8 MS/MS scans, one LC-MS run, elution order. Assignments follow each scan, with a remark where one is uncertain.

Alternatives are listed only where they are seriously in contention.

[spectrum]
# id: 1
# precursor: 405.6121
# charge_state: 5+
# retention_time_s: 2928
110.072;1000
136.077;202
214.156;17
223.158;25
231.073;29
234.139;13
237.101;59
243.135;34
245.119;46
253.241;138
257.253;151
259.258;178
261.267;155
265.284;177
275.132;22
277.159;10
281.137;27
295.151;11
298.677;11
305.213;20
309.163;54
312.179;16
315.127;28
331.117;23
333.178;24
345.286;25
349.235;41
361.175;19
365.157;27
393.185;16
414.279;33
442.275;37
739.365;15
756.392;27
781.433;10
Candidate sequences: {"[+304.2071]-HQADAC[+57.0215]HAYQIIHR": 0.90}
Precursor error: +5.4 ppm
Intensity explained: 50%
Backbone bonds with an ion: 4 of 13
Source protein: Legumain (Lgmn, G3I1H5)
Position in protein: 50-63
Precursor neutral mass: 2023.024 Da
Ion assignments: {"imm H": 110.072, "imm Y": 136.077, "y6+++": 277.159, "y2-NH3+": 295.151, "cleaved tag": 305.213, "y2+": 312.179, "a1+": 414.279, "b1+": 442.275, "b4-NH3+": 739.365, "b4+": 756.392}

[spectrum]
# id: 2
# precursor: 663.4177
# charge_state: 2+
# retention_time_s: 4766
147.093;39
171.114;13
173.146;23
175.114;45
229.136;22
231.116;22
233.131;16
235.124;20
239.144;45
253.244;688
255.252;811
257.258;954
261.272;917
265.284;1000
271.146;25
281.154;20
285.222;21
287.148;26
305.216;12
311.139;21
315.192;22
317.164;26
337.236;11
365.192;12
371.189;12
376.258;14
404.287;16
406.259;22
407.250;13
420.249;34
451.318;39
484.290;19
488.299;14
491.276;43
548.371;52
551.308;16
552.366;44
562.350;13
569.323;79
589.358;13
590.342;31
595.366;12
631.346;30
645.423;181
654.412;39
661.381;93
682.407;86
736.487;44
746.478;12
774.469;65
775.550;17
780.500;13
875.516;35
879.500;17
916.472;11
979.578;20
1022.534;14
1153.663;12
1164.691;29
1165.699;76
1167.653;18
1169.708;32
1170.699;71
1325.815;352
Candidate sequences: {"[+304.2071]-DAVAITK[+304.2071]": 0.80, "[+304.2071]-EGVALTK[+304.2071]": 0.10}
Precursor neutral mass: 1324.821 Da
Ion assignments, assuming the first: {"cleaved tag": 305.216, "y1+": 451.318, "b2+": 491.276, "y2+": 552.366, "a3+": 562.350, "b3+": 590.342, "prec-H2O++": 654.412, "b4+": 661.381, "y4+": 736.487, "b5+": 774.469, "b6+": 875.516}

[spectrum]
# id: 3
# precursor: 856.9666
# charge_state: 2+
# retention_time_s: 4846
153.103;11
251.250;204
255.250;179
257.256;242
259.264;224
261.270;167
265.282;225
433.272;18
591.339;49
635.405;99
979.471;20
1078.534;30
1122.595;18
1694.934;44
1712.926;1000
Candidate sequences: {"[+304.2071]-QGTPMC[+57.0215]VPSK[+304.2071]": 0.90}
Precursor error: -3.5 ppm
Intensity explained: 49%
Backbone bonds with an ion: 4 of 9
Precursor neutral mass: 1711.919 Da
Ion assignments: {"b1+": 433.272, "b3+": 591.339, "y3+": 635.405, "b6+": 979.471, "b7+": 1078.534, "y7+": 1122.595, "prec+": 1712.926}

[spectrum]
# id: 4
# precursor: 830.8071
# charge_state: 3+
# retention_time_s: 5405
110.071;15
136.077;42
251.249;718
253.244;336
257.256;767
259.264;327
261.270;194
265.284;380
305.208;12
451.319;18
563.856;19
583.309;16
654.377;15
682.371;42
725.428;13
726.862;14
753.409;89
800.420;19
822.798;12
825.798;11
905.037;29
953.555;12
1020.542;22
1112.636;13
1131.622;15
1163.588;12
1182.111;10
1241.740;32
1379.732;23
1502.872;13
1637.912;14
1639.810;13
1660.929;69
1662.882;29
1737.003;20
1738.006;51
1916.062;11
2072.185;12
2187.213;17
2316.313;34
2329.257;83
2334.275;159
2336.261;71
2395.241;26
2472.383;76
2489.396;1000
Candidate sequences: {"[+304.2071]-DYVAPTANLDQK[+304.2071]DK[+304.2071]": 0.90}
Precursor error: +1.9 ppm
Intensity explained: 8%
Backbone bonds with an ion: 6 of 13
Precursor neutral mass: 2489.399 Da
Ion assignments: {"imm Y": 136.077, "y1+": 451.319, "y4++": 563.856, "b2+": 583.309, "a3+": 654.377, "b3+": 682.371, "b4+": 753.409, "y11++": 905.037, "b13++": 1020.542, "y5+": 1241.740, "y10+": 1738.006}

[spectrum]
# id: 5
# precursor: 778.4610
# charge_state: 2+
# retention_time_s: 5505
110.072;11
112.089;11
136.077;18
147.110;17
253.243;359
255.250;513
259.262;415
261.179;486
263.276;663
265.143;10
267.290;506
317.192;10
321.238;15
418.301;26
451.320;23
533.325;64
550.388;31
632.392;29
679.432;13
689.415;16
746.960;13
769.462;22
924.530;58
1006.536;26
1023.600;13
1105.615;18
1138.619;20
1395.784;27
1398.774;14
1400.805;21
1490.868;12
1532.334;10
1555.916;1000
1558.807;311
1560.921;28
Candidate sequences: {"[+304.2071]-LDVGSTEVK[+304.2071]": 0.90}
Precursor error: -2.6 ppm
Intensity explained: 28%
Backbone bonds with an ion: 7 of 8
Precursor neutral mass: 1554.907 Da
Ion assignments: {"b1+": 418.301, "y1+": 451.320, "b2+": 533.325, "y2+": 550.388, "b3+": 632.392, "y3+": 679.432, "b4+": 689.415, "prec-H2O++": 769.462, "y6+": 924.530, "b7+": 1006.536, "y7+": 1023.600, "b8+": 1105.615, "y8+": 1138.619, "prec+": 1555.916}

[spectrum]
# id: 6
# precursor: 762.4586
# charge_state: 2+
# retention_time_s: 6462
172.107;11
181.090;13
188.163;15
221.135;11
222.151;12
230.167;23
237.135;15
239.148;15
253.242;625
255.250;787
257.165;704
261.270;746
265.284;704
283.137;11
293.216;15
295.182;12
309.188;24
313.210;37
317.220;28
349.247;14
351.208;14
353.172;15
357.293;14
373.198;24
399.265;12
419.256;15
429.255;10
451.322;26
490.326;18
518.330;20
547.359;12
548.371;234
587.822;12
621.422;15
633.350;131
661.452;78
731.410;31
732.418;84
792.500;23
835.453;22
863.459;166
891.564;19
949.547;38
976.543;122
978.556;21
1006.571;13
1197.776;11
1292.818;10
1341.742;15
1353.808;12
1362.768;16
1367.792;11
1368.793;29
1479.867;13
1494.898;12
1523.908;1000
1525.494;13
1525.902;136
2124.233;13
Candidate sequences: {"[+304.2071]-GGVDVMLPK[+304.2071]": 0.90}
Precursor error: -0.8 ppm
Intensity explained: 30%
Backbone bonds with an ion: 6 of 8
Precursor neutral mass: 1522.903 Da
Ion assignments: {"b2+": 419.256, "y1+": 451.322, "a3+": 490.326, "y2+": 548.371, "b4+": 633.350, "y3+": 661.452, "b5+": 732.418, "y4+": 792.500, "b6+": 863.459, "y5+": 891.564, "b7+": 976.543, "prec+": 1523.908}

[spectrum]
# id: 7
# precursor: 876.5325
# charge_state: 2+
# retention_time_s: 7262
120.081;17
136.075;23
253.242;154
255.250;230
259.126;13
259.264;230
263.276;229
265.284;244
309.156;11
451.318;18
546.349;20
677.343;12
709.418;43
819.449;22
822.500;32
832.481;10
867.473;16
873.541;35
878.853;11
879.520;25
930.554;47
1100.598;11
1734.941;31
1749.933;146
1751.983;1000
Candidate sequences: {"[+304.2071]-QIYIGPPDIK[+304.2071]": 0.90}
Precursor error: +1.5 ppm
Intensity explained: 9%
Backbone bonds with an ion: 5 of 9
Precursor neutral mass: 1751.050 Da
Ion assignments: {"imm Y": 136.075, "y1+": 451.318, "b2+": 546.349, "b3+": 709.418, "b4+": 822.500, "y5+": 873.541, "b5+": 879.520, "y6+": 930.554}

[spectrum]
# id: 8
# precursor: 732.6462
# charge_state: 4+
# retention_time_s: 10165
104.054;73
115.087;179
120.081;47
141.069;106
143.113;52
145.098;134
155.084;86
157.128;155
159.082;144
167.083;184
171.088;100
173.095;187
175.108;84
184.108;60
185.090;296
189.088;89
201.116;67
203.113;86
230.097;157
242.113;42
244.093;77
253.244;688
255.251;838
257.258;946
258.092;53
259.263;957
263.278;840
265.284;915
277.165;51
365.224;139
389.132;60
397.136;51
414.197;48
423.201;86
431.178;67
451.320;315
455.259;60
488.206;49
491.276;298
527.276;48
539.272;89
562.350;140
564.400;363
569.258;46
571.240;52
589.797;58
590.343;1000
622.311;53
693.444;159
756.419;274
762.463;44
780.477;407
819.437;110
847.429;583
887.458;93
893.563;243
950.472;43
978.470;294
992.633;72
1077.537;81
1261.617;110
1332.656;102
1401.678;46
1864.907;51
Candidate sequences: {"[+304.2071]-GEVPC[+57.0215]MVTTASALNEAVLSELK[+304.2071]": 0.99}
Precursor error: -2.9 ppm
Intensity explained: 34%
Backbone bonds with an ion: 12 of 21
Precursor neutral mass: 2926.556 Da
Ion assignments: {"imm M": 104.054, "int PC[+57.0215]M": 389.132, "int NEAV": 414.197, "y1+": 451.320, "b2+": 491.276, "a3+": 562.350, "y2+": 564.400, "b3+": 590.343, "y3+": 693.444, "y4-H2O+": 762.463, "y4+": 780.477, "a5+": 819.437, "b5+": 847.429, "y5+": 893.563, "a6+": 950.472, "b6+": 978.470, "y6+": 992.633, "b7+": 1077.537, "b9-H2O+": 1261.617, "b10-H2O+": 1332.656, "b15+": 1864.907}

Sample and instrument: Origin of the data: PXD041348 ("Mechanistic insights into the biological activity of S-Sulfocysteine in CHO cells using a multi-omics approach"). The sample originates from Cricetulus griseus. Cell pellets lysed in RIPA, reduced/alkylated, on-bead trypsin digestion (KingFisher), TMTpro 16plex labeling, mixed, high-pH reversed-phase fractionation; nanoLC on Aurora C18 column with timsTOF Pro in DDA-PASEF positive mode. Conditions of this sample: run type: fraction series; strain: CHO-K1 GS; material: cells; extract: tryptic peptides, high pH reversed-phase fraction; fraction: fraction 3. Protein digestion was performed with trypsin. Instrument used: timsTOF Pro.